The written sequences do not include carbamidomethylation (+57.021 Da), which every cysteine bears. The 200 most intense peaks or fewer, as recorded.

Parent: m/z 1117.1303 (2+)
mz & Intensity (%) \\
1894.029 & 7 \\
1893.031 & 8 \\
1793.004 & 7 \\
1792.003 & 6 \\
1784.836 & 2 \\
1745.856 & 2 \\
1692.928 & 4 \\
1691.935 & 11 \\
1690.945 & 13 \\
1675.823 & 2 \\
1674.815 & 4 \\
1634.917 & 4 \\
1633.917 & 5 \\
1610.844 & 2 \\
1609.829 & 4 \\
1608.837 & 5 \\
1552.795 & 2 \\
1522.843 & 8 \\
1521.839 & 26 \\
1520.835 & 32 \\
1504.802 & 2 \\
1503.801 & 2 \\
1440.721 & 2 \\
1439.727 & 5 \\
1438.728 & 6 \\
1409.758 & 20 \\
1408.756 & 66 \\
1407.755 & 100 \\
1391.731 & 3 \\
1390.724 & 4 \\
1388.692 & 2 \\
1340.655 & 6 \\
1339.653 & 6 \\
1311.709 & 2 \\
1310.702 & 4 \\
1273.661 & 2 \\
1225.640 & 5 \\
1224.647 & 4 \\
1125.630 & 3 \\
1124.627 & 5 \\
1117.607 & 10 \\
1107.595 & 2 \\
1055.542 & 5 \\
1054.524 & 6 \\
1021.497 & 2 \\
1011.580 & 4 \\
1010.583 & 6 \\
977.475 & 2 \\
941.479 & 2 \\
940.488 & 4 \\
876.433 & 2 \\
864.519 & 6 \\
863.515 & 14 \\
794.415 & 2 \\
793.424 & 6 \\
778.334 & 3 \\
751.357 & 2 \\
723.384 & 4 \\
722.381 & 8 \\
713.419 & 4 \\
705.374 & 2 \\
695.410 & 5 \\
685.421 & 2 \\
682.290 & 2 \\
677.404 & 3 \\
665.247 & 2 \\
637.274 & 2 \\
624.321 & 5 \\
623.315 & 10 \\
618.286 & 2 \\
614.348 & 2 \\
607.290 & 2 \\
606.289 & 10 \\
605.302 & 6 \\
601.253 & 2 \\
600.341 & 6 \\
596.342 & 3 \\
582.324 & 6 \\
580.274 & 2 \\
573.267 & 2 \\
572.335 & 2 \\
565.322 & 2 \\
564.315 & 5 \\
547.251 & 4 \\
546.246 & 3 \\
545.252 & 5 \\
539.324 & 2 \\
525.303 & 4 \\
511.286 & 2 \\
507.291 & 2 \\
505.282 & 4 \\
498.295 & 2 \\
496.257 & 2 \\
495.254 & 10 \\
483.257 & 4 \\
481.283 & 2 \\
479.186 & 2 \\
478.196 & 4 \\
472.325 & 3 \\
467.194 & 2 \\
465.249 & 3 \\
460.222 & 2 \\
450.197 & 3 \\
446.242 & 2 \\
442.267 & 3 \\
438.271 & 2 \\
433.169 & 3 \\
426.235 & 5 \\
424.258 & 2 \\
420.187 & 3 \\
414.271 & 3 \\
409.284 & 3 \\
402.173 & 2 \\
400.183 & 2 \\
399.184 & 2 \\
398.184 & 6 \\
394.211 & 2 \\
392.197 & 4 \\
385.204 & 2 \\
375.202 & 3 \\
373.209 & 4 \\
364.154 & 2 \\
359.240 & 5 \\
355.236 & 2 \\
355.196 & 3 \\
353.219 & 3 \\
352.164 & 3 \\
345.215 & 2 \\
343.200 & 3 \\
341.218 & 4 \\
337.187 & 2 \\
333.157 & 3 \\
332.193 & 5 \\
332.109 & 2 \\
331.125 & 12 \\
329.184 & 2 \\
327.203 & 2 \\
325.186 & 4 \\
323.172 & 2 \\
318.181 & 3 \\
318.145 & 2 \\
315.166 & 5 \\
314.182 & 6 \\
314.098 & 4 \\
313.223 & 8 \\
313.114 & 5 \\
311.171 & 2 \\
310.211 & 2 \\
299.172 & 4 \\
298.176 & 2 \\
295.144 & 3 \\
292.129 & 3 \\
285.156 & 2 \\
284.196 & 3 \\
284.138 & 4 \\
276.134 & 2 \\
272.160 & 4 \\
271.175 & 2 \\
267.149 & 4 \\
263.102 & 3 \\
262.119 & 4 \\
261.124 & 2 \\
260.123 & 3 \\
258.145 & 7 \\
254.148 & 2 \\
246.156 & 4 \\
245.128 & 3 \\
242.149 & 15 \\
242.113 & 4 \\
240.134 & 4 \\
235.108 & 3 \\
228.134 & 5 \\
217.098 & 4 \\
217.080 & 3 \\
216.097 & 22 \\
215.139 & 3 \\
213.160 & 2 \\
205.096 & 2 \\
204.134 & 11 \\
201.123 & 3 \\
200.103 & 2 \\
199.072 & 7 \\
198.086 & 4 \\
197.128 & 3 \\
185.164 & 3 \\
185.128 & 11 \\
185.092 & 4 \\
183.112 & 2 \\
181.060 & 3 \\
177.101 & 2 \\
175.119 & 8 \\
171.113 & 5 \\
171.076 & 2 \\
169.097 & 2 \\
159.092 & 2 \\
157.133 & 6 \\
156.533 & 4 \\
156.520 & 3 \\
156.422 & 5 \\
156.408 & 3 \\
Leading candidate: ALGVTTGILPWNFPFFLIAR (0.99)
Modifications: none
Calculated mass: 2232.2459 Da
Share of listed intensity explained: 54%
Bonds covered: 16 of 19
Measured neutral mass: 2232.246 Da
Order not shown by the fragments: A1-L2, P14-F16
Fragment annotation: 175.119 y1 +R, 246.156 y2 +A, 359.240 y3 +I, 472.325 y4 +L, 863.515 y7 +PFF, 1010.583 y8 +F, 1124.627 y9 +N, 1310.702 y10 +W, 1407.755 y11 +P, 1520.835 y12 +L, 1633.917 y13 +I, 1690.945 y14 +G, 1792.003 y15 +T, 1893.031 y16 +T, 185.128 b2 +AL, 242.149 b3 +G, 341.218 b4 +V, 442.267 b5 +T, 713.419 b8 +TGI, 1107.595 y9-NH3, 1390.724 y11-NH3, 1503.801 y12-NH3, 424.258 b5-H2O, 525.303 b6-H2O, 582.324 b7-H2O, 695.410 b8-H2O, 157.133 a2, 313.223 a4, 414.271 a5, 685.421 a8, 171.113 internal LG, 183.112 internal VT-H2O, 201.123 internal VT, 240.134 internal GVT-H2O, 242.113 internal TTG-H2O, 245.128 internal FP, 254.148 internal TGI-H2O, 258.145 internal GVT, 260.123 internal TTG, 262.119 internal NF, 267.149 internal FF-CO, 272.160 internal TGI, 284.138 internal PW, 284.196 internal GIL, 295.144 internal FF, 373.209 internal TTGI, 392.197 internal FPF, 398.184 internal PWN, 505.282 internal PFFL, 545.252 internal PWNF, 159.092 immonium W, 399.184 internal PWN 13C, 864.519 y7 13C, 1011.580 y8 13C, 1125.630 y9 13C, 1311.709 y10 13C, 1391.731 y11-NH3 13C, 1408.756 y11 13C, 1409.758 y11 13C2, 1504.802 y12-NH3 13C, 1521.839 y12 13C, 1522.843 y12 13C2, 1634.917 y13 13C, 1691.935 y14 13C, 1692.928 y14 13C2, 1793.004 y15 13C, 1894.029 y16 13C
Further peaks fit a co-eluting peptide: NTDFFGLVDGLNFAVQYQGK (2+, m/z 1117.05): 204.134 y2, 216.097 b2, 331.125 b3, 332.193 y3, 478.196 b4, 495.254 y4, 623.315 y5, 722.381 y6, 793.424 y7, 940.488 y8, 1054.524 y9, 1438.728 y13, 1608.837 y15

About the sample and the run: Sample source (organism): Escherichia coli. Proteolysis was carried out with trypsin. Fragmentation: HCD; instrument: Q Exactive.